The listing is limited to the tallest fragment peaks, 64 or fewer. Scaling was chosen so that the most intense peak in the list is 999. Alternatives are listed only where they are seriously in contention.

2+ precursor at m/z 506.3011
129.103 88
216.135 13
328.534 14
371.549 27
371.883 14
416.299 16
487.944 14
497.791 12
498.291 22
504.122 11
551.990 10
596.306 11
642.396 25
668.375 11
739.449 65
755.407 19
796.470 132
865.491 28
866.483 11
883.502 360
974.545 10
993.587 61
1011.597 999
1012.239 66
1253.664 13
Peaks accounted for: 416.299 [y3 +LRK] | 642.396 [y5 +PE] | 739.449 [y6 +P] | 796.470 [y7 +G] | 883.502 [y8 +S] | 216.135 [b2 +KS] | 596.306 [b6] | 865.491 [b8 +LR] | 129.103 [y1-H2O] | 866.483 [y8-NH3] | 497.791 [prec-NH3++] | 1011.597 [prec]
Sequence: KSGPPELRK, 0.98
Formula: C44H78N14O13 | Intensity explained: 86% | Bond coverage: 6 of 8 | Protein's organism: Homo sapiens | Precursor neutral mass: 1010.588 Da | Residues the ladder does not order: P5-E6, L7-R8

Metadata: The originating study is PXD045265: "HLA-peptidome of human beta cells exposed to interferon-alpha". Sample organism: Homo sapiens. Sample conditions: strain: ECN90 beta-cell line; material: pancreatic beta cells; treatment: interferon-alpha; fraction: odd HPLC fractions pool. The samples were not digested with a protease. Instrument for these spectra: Q Exactive HF.